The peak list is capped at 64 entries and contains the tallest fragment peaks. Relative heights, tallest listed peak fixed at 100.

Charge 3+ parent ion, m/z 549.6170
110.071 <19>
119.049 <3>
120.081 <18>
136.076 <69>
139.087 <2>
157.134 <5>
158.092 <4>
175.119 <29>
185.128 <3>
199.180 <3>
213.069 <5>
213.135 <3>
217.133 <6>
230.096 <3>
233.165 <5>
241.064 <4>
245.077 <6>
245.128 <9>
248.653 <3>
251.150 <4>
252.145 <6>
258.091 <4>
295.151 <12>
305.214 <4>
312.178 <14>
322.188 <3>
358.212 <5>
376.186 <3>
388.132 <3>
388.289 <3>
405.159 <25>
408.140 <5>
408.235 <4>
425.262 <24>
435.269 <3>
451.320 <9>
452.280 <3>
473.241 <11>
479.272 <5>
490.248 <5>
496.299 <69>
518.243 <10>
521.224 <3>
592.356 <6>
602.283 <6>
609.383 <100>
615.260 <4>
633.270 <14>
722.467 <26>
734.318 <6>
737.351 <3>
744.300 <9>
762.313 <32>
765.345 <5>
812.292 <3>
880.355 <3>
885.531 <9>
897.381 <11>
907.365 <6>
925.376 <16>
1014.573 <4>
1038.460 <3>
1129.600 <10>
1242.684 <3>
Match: C(+57.02)PFIDEYILALHR, confident
Share of listed intensity explained: 92%
Cleavages seen: 11 of 12
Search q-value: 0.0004
Protein match: Calcium/calmodulin-dependent protein kinase kinase 1 (Camkk1, P97756)
Species: Rattus norvegicus
Precursor neutral mass: 1645.829 Da
Fragment annotation: 110.071 is Imm-H, 120.081 is Imm-F, 136.076 is Imm-Y, 157.134 is int LA-CO, 158.092 is y1-NH3, 175.119 is y1, 185.128 is int LA, 213.135 is y3++, 217.133 is int PF-CO, 230.096 is a2, 245.077 is int DE, 245.128 is int PF, 248.653 is y4++, 251.150 is int LH, 258.091 is b2, 295.151 is y2-NH3, 312.178 is y2, 322.188 is int ALH, 358.212 is int PFI, 376.186 is int FID, 405.159 is b3, 408.140 is int DEY, 408.235 is y3-NH3, 425.262 is y3, 435.269 is int LALH, 473.241 is int PFID, 479.272 is y4-NH3, 490.248 is a4, 496.299 is y4, 518.243 is b4, 521.224 is int IDEY, 592.356 is y5-NH3, 602.283 is int PFIDE, 609.383 is y5, 615.260 is b5-H2O, 633.270 is b5, 722.467 is y6, 734.318 is a6, 744.300 is b6-H2O, 762.313 is b6, 765.345 is int PFIDEY, 885.531 is y7, 897.381 is a7, 907.365 is b7-H2O, 925.376 is b7, 1014.573 is y8, 1038.460 is b8, 1129.600 is y9, 1242.684 is y10

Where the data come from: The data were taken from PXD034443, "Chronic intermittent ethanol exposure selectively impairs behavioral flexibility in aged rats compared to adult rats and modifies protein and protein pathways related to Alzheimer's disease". Sample source (organism): Rattus norvegicus. Conditions of this sample: material: hippocampus; time: young adult (8 weeks old at start); tmt mix: ethanol gavage and water gavage rats; fraction: 22. Digested with trypsin. Instrument of acquisition: Q Exactive HF.